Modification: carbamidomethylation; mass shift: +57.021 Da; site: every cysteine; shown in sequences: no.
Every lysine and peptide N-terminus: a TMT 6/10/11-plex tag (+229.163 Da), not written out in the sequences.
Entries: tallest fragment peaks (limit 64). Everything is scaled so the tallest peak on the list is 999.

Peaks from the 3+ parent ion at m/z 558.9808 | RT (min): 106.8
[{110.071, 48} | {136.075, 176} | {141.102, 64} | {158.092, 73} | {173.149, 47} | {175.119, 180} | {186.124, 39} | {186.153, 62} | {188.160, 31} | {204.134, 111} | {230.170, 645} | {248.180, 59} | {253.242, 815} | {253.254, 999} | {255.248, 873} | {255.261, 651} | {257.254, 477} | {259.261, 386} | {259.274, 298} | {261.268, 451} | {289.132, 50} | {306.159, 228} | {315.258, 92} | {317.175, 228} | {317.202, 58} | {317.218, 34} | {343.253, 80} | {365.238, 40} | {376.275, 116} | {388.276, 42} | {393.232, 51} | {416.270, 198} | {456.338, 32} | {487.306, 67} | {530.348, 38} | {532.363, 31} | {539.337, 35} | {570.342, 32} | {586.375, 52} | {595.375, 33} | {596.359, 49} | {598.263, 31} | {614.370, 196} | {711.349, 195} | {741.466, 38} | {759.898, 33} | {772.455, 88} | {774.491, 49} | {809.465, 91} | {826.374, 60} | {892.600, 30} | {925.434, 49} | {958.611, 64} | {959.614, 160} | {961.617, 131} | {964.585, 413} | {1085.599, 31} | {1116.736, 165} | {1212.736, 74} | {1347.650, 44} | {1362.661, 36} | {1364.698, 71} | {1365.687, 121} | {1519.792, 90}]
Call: YKVDLYEMR
Certainty: near certain
Elemental formula: C71[13C]8H125N15[15N]2O20S
Theoretical neutral mass: 1673.9217 Da
Precursor error: -0.6 ppm
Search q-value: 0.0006
From protein: Kynurenine 3-monooxygenase (KMO, A0A8B6GCU5)
Residues: 31-39
Measured neutral mass: 1673.921 Da
Stretches of unproven order: Y6-E7
Fragment matches: y1 (175.119), y2 (306.159), y4 (598.263), y5 (711.349), y6 (826.374), y7 (925.434), b1 (393.232), b4 (964.585), b5^2 (539.337), y1-NH3 (158.092), y2-NH3 (289.132), a1 (365.238), Imm-Y (136.075), intact tag (230.170)

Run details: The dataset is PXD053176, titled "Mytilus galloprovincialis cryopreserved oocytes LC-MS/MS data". The sample analysed here came from Mytilus galloprovincialis. The sample: material: oocytes; multiplexed conditions: seawater control, DMSO 1.5 M, ethylene glycol 1.5 M, each cryoprotectant with flash freezing or monitored slow freezing; fraction: 5. Cleaved with trypsin. The mass spectrometer used for acquisition was LTQ Orbitrap Elite.